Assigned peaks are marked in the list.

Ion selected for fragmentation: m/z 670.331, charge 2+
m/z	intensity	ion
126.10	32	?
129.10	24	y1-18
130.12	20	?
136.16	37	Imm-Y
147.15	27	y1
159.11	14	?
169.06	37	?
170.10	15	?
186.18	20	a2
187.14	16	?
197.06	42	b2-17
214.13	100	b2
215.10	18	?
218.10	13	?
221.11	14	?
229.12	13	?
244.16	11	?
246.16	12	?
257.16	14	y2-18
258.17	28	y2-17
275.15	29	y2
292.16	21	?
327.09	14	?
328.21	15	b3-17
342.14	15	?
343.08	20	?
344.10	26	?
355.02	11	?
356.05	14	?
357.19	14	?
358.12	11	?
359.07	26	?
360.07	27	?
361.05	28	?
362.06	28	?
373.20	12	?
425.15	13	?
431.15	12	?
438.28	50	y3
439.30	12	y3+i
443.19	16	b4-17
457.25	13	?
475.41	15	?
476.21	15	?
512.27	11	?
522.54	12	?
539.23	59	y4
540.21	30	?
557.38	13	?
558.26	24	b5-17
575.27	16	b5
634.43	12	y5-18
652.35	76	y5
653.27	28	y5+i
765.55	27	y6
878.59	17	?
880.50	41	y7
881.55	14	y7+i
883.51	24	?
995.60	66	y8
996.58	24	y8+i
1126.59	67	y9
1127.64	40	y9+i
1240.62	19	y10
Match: VNMDDILTYQK, confident
PTMs: none
Elemental formula: C58H94N14O20S
Calculated monoisotopic mass: 1338.6490 Da
Bonds covered: 10 of 10
Protein: Beta-lactamase class A-like protein (Ccel_0725, B8I7U7)
Species: Ruminiclostridium cellulolyticum

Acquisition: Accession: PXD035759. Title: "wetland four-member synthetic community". The sample: organism: Ruminiclostridium cellulolyticum + Desulfovibrio vulgaris + Methanospirillum hungatei + Methanosaeta concilii; strain: H10 + Hildenborough + JF-1 + GP6; material: cells (quad-culture cell pellet); medium: modified VM medium with 10 g/L cellulose. Proteins were digested with trypsin. For these measurements the instrument was LTQ Orbitrap Elite and fragmentation was done by HCD. MS2 resolution: low (0.5 m/z tolerance).